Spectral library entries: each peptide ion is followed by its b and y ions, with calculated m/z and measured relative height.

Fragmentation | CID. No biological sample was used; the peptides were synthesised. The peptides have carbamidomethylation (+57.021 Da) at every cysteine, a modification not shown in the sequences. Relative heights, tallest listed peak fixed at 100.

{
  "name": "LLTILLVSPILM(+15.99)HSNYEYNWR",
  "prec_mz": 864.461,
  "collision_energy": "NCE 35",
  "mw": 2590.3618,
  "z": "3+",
  "peakList": [[913.420, 100, "y14(2+)"], [962.954, 65, "y15(2+)"], [1019.496, 43, "y16(2+)"], [1076.038, 42, "y17(2+)"], [1183.104, 21, "y19(2+)"], [1131.485, 14, "y8"], [1132.580, 14, "y18(2+)"], [766.544, 11, "b7"], [767.347, 10, "y5"], [764.836, 9, "y11(2+)"], [821.378, 8, "y12(2+)"], [667.475, 6, "b6"], [774.465, 5, "b14(2+)"], [554.391, 5, "b5"], [853.576, 5, "b8"], [831.487, 5, "b15(2+)"], [1044.453, 5, "y7"], [634.776, 3, "y9(2+)"], [441.307, 3, "b4"], [708.294, 3, "y10(2+)"], [522.730, 3, "y7(2+)"], [638.305, 2, "y4"], [977.540, 2, "b17(2+)"], [328.223, 2, "b3"], [869.904, 2, "y13(2+)"], [1059.071, 2, "b18(2+)"], [930.410, 2, "y6"], [1063.713, 2, "b10"], [1239.646, 1, "y20(2+)"], [1116.093, 1, "b19(2+)"], [950.628, 1, "b9"], [1268.544, 1, "y9"], [566.246, 1, "y8(2+)"], [475.241, 1, "y3"], [361.198, 1, "y2"], [384.177, 1, "y5(2+)"], [465.709, 1, "y6(2+)"], [1323.832, 1, "b12"], [1547.923, 1, "b14"], [1415.580, 1, "y10"], [1460.891, 1, "b13"], [1825.833, 1, "y14"], [1661.966, 1, "b15"]]
}

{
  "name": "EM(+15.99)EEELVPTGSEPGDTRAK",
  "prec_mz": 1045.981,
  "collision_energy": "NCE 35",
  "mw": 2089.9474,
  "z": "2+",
  "peakList": [[1215.596, 100, "y12"], [744.400, 19, "y7"], [475.299, 16, "y4"], [876.366, 14, "b7"], [1314.665, 8, "y13"], [777.297, 6, "b6"], [981.460, 4, "y18(2+)"], [778.899, 3, "y15(2+)"], [1017.496, 3, "y10"], [843.421, 3, "y16(2+)"], [1427.749, 3, "y14"], [1616.663, 3, "b15"], [873.442, 2, "y8"], [1347.562, 2, "b12"], [714.378, 2, "y14(2+)"], [647.347, 2, "y6"], [907.942, 1, "y17(2+)"], [406.128, 1, "b3"], [535.170, 1, "b4"], [1556.792, 1, "y15"], [960.474, 1, "y9"], [1218.519, 1, "b11"], [664.213, 1, "b5"], [1118.544, 1, "y11"], [608.302, 1, "y12(2+)"], [972.928, 1, "b18(2+)"], [973.418, 1, "b8"], [590.326, 1, "y5"], [657.836, 1, "y13(2+)"], [1685.834, 1, "y16"], [1074.466, 1, "b9"], [937.410, 1, "b17(2+)"], [1131.487, 1, "b10"], [374.251, 1, "y3"], [1814.877, 1, "y17"], [1501.636, 1, "b14"], [509.252, 1, "y10(2+)"], [1873.812, 1, "b17"], [1944.849, 1, "b18"], [1717.711, 1, "b16"]]
}

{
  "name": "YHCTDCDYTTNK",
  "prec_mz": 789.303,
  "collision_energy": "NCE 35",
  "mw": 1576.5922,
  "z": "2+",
  "peakList": [[1277.477, 100, "y10"], [301.130, 52, "b2"], [707.772, 41, "y11(2+)"], [1117.447, 33, "y9"], [626.314, 22, "y5"], [901.372, 21, "y7"], [952.292, 19, "b7"], [461.160, 14, "b3"], [677.235, 14, "b5"], [1016.399, 13, "y8"], [1115.356, 11, "b8"], [463.251, 7, "y4"], [1216.403, 6, "b9"], [741.341, 5, "y6"], [1431.494, 4, "b11"], [1317.451, 4, "b10"], [362.203, 4, "y3"], [837.265, 3, "b6"], [562.208, 3, "b4"], [639.242, 3, "y10(2+)"], [261.156, 2, "y2"], [608.705, 2, "b9(2+)"], [1414.536, 2, "y11"], [659.229, 1, "b10(2+)"], [558.182, 1, "b8(2+)"], [716.251, 1, "b11(2+)"], [559.227, 1, "y9(2+)"], [476.650, 1, "b7(2+)"], [371.174, 1, "y6(2+)"], [419.136, 1, "b6(2+)"], [508.703, 1, "y8(2+)"], [451.190, 1, "y7(2+)"]]
}

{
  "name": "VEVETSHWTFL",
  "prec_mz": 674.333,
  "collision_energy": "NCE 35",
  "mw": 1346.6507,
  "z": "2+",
  "peakList": [[1069.495, 100, "b9"], [608.785, 78, "b10(2+)"], [279.170, 30, "y2"], [1119.547, 26, "y9"], [1216.563, 18, "b10"], [1020.479, 13, "y8"], [891.436, 12, "y7"], [560.277, 11, "y9(2+)"], [968.447, 11, "b8"], [535.251, 10, "b9(2+)"], [782.368, 9, "b7"], [229.118, 9, "b2"], [566.297, 7, "y4"], [790.388, 6, "y6"], [457.229, 4, "b4"], [328.187, 3, "b3"], [703.356, 3, "y5"], [558.277, 3, "b5"], [380.218, 2, "y3"], [645.309, 1, "b6"], [624.798, 1, "y10(2+)"], [1248.589, 1, "y10"], [484.727, 1, "b8(2+)"], [510.743, 1, "y8(2+)"], [446.222, 1, "y7(2+)"], [352.182, 1, "y5(2+)"]]
}

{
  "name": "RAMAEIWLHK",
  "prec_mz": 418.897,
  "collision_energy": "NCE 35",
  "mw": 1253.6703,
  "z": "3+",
  "peakList": [[559.266, 100, "b5"], [583.335, 66, "y4"], [348.713, 48, "y5(2+)"], [672.350, 32, "b6"], [397.256, 30, "y3"], [430.223, 29, "b4"], [554.790, 22, "b9(2+)"], [292.171, 17, "y4(2+)"], [696.419, 13, "y5"], [284.172, 11, "y2"], [413.235, 11, "y6(2+)"], [359.186, 9, "b3"], [971.513, 6, "b8"], [147.113, 5, "y1"], [858.429, 4, "b7"], [280.136, 3, "b5(2+)"], [228.146, 2, "b2"], [486.260, 2, "b8(2+)"], [448.753, 2, "y7(2+)"], [549.792, 1, "y9(2+)"], [199.132, 1, "y3(2+)"], [825.462, 1, "y6"], [514.273, 1, "y8(2+)"], [336.679, 1, "b6(2+)"], [896.499, 1, "y7"], [215.615, 1, "b4(2+)"], [180.097, 1, "b3(2+)"], [1027.539, 1, "y8"]]
}

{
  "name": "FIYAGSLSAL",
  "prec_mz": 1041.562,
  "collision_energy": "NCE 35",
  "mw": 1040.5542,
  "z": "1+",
  "peakList": [[910.467, 100, "b9"], [752.398, 60, "b7"], [839.430, 47, "b8"], [781.409, 40, "y8"], [618.346, 21, "y7"], [639.314, 18, "b6"], [547.309, 10, "y6"], [552.282, 6, "b5"], [495.260, 4, "b4"], [424.223, 3, "b3"], [490.287, 2, "y5"], [403.255, 1, "y4"], [894.493, 1, "y9"], [290.171, 1, "y3"]]
}

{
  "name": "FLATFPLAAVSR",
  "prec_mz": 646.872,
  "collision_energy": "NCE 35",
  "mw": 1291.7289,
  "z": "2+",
  "peakList": [[713.430, 100, "y7"], [1032.584, 33, "y10"], [860.499, 28, "y8"], [580.313, 26, "b5"], [961.547, 19, "y9"], [861.487, 14, "b8"], [261.160, 13, "b2"], [433.245, 9, "b4"], [332.197, 6, "b3"], [432.257, 5, "y4"], [262.151, 4, "y2"], [361.219, 3, "y3"], [503.294, 3, "y5"], [430.753, 3, "y8(2+)"], [616.378, 2, "y6"], [1031.592, 1, "b10"], [357.219, 1, "y7(2+)"], [932.524, 1, "b9"], [573.338, 1, "y11(2+)"], [790.450, 1, "b7"], [677.366, 1, "b6"], [1118.625, 1, "b11"], [1145.668, 1, "y11"], [481.277, 1, "y9(2+)"]]
}

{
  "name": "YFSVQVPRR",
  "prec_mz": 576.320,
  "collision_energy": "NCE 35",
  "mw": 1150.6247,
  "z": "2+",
  "peakList": [[428.273, 100, "y3"], [977.520, 94, "b8"], [421.254, 86, "y7(2+)"], [311.139, 66, "b2"], [655.400, 56, "y5"], [841.500, 55, "y7"], [494.788, 52, "y8(2+)"], [175.119, 48, "y1"], [398.171, 47, "b3"], [527.341, 45, "y4"], [377.738, 27, "y6(2+)"], [724.366, 17, "b6"], [754.468, 15, "y6"], [625.298, 14, "b5"], [497.239, 12, "b4"], [328.204, 10, "y5(2+)"], [264.174, 4, "y4(2+)"], [988.569, 4, "y8"], [331.220, 3, "y2"], [489.264, 2, "b8(2+)"], [821.419, 1, "b7"]]
}

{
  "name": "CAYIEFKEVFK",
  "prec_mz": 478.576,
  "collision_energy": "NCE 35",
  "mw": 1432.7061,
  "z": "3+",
  "peakList": [[601.826, 100, "y9(2+)"], [399.231, 79, "y6(2+)"], [637.265, 52, "b5"], [637.345, 52, "y10(2+)"], [520.295, 25, "y8(2+)"], [521.239, 18, "b8(2+)"], [522.292, 14, "y4"], [395.138, 13, "b3"], [463.753, 11, "y7(2+)"], [232.075, 10, "b2"], [926.498, 7, "y7"], [797.456, 6, "y6"], [650.387, 5, "y5"], [508.222, 5, "b4"], [393.250, 5, "y3"], [294.181, 4, "y2"], [644.308, 3, "b10(2+)"], [784.333, 3, "b6"], [147.113, 3, "y1"], [570.773, 3, "b9(2+)"], [325.697, 2, "y5(2+)"], [1140.539, 2, "b9"], [456.718, 2, "b7(2+)"], [1041.471, 1, "b8"], [1039.582, 1, "y8"], [912.428, 1, "b7"], [261.650, 1, "y4(2+)"], [197.128, 1, "y3(2+)"]]
}

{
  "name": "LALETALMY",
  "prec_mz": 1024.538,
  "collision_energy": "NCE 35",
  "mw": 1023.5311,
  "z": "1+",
  "peakList": [[843.464, 100, "b8"], [712.424, 60, "b7"], [599.340, 27, "b6"], [528.303, 5, "b5"], [727.333, 3, "y6"], [840.417, 3, "y7"], [598.291, 3, "y5"], [427.255, 2, "b4"], [497.243, 1, "y4"], [426.206, 1, "y3"], [911.454, 1, "y8"], [313.122, 1, "y2"], [298.213, 1, "b3"]]
}

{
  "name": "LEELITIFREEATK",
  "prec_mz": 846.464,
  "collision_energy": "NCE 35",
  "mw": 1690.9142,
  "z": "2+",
  "peakList": [[773.412, 100, "b13(2+)"], [1094.584, 95, "y9"], [880.452, 48, "y7"], [725.401, 44, "y12(2+)"], [1207.668, 38, "y10"], [1444.768, 36, "b12"], [993.536, 31, "y8"], [660.880, 30, "y11(2+)"], [733.384, 27, "y6"], [372.177, 25, "b3"], [1373.731, 24, "b11"], [1545.816, 22, "b13"], [789.922, 21, "y13(2+)"], [1244.688, 17, "b10"], [485.261, 17, "b4"], [699.392, 13, "b6"], [1320.752, 11, "y11"], [448.240, 10, "y4"], [1115.646, 10, "b9"], [604.338, 8, "y10(2+)"], [319.198, 8, "y3"], [577.283, 8, "y5"], [687.369, 7, "b11(2+)"], [598.345, 7, "b5"], [558.327, 5, "b9(2+)"], [1449.795, 5, "y12"], [243.134, 4, "b2"], [622.848, 4, "b10(2+)"], [722.888, 3, "b12(2+)"], [248.160, 2, "y2"], [547.796, 2, "y9(2+)"], [959.545, 1, "b8"], [497.272, 1, "y8(2+)"]]
}

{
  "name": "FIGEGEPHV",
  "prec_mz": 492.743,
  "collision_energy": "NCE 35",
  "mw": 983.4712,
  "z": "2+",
  "peakList": [[724.326, 100, "y7"], [261.160, 29, "b2"], [538.262, 15, "y5"], [352.198, 11, "y3"], [447.224, 7, "b4"], [434.203, 5, "b8(2+)"], [633.288, 5, "b6"], [419.209, 4, "y8(2+)"], [667.305, 4, "y6"], [318.181, 3, "b3"], [481.241, 2, "y4"], [837.410, 1, "y8"], [867.400, 1, "b8"], [334.156, 1, "y6(2+)"], [504.245, 1, "b5"], [362.667, 1, "y7(2+)"], [255.145, 1, "y2"], [730.341, 1, "b7"], [241.124, 1, "y4(2+)"]]
}